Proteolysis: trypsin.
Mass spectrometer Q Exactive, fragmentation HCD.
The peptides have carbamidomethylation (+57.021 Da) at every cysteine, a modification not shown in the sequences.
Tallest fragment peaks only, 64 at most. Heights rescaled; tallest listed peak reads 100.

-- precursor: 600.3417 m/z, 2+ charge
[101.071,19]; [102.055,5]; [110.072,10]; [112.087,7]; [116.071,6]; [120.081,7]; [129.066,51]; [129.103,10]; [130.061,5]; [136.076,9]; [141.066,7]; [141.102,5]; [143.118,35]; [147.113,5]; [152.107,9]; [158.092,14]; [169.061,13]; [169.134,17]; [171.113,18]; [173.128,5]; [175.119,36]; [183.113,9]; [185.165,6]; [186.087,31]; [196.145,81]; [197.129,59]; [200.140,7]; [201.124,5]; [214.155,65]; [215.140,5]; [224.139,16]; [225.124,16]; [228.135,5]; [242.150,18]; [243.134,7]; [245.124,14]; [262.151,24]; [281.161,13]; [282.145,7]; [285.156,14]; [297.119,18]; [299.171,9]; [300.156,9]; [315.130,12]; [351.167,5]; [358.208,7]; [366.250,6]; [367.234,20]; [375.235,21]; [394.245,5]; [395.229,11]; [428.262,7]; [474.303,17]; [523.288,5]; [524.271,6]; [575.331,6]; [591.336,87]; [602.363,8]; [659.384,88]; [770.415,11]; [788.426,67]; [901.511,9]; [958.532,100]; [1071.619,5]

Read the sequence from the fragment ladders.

Precursor neutral mass is 1198.669 Da (m/z 600.3417, charge state 2+).

y ions read from the C-terminal end; the starting point is water plus a proton (19.018):
y1 175.119: +156.101 = R
y2 262.151: +87.032 = S
y3 375.235: +113.084 = L/I
y4 474.303: +99.068 = V
y5 602.363: +128.060 = Q
y6 659.384: +57.021 = G
y7 788.426: +129.042 = E
y8 901.511: +113.085 = L/I
y9 958.532: +57.021 = G
y10 1071.619: +113.087 = L/I
The whole peptide (MH+) lies 128.06 above the last y ion, matching Q

The b ladder begins at 1.007 (a proton) and is read from the N-terminus:
b2 242.150: +241.143 = perhaps L/I + Q (order unknown)
b3 299.171: +57.021 = G

matched_peptide = QIGLEGQVLSR; calculated_mass = 1198.667 Da. Telling L from I takes more than these masses.

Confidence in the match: firm, 99%
Peak identities: {"175.119": "y1", "262.151": "y2", "375.235": "y3", "474.303": "y4", "602.363": "y5", "659.384": "y6", "788.426": "y7", "901.511": "y8", "958.532": "y9", "1071.619": "y10", "242.150": "b2", "299.171": "b3", "158.092": "y1-17", "245.124": "y2-17", "358.208": "y3-17", "770.415": "y7-18", "224.139": "b2-18", "225.124": "b2-17", "281.161": "b3-18", "282.145": "b3-17", "394.245": "b4-18", "395.229": "b4-17", "523.288": "b5-18", "524.271": "b5-17", "101.071": "a1", "214.155": "a2", "591.336": "precursor-18^2", "143.118": "int IG-28", "171.113": "int IG", "173.128": "int LS-28", "183.113": "int LS-18", "186.087": "int GQ", "200.140": "int QV-28", "201.124": "int LS", "215.140": "int LE-28", "228.135": "int QV", "243.134": "int LE", "285.156": "int GQV", "297.119": "int EGQ-18", "300.156": "int GLE", "315.130": "int EGQ", "102.055": "Imm-E", "112.087": "Imm-R-17"}